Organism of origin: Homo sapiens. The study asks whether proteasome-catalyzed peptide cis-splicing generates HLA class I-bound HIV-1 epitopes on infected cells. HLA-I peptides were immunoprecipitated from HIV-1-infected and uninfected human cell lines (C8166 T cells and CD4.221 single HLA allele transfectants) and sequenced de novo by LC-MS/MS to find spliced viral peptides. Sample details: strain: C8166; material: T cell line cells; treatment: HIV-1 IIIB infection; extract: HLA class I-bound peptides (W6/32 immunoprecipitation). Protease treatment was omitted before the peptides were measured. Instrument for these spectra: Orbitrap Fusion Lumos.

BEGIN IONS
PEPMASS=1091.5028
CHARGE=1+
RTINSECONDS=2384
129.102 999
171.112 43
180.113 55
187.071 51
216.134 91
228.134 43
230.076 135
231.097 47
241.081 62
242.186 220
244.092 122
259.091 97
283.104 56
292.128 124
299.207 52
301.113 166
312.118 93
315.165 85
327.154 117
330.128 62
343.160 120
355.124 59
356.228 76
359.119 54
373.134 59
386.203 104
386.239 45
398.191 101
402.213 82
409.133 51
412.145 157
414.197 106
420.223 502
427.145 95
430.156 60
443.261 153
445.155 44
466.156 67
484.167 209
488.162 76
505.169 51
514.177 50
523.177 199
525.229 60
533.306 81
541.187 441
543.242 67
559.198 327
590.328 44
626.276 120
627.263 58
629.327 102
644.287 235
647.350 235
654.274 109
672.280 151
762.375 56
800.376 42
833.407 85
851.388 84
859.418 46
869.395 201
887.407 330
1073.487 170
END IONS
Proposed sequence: EEADGGLKSW
How sure: 0.99
Modifications: none
Mass error: +2.2 ppm
Intensity explained: 60%
Bond coverage: 8 of 9
Protein match: F-actin-capping protein subunit alpha-1 (CAPZA1, P52907)
Protein positions: 111-120
Protein's organism: Homo sapiens
Order not shown by the fragments: none
Labelled peaks: [(292.13, "y2"), (420.22, "y3"), (533.31, "y4"), (590.33, "y5"), (647.35, "y6"), (762.38, "y7"), (833.41, "y8"), (259.09, "b2"), (330.13, "b3"), (445.16, "b4"), (559.20, "b6"), (672.28, "b7"), (800.38, "b8"), (887.41, "b9"), (402.21, "y3-H2O"), (484.17, "b5-H2O"), (541.19, "b6-H2O"), (654.27, "b7-H2O"), (869.40, "b9-H2O"), (231.10, "a2"), (644.29, "a7"), (859.42, "a9"), (1073.49, "precursor-H2O"), (171.11, "internal GL"), (187.07, "internal AD"), (216.13, "internal KS"), (228.13, "internal GGL"), (230.08, "internal DGG"), (242.19, "internal LK"), (244.09, "internal ADG"), (299.21, "internal GLK"), (301.11, "internal ADGG"), (343.16, "internal DGGL"), (356.23, "internal GGLK"), (373.13, "internal EADG"), (386.24, "internal GLKS")]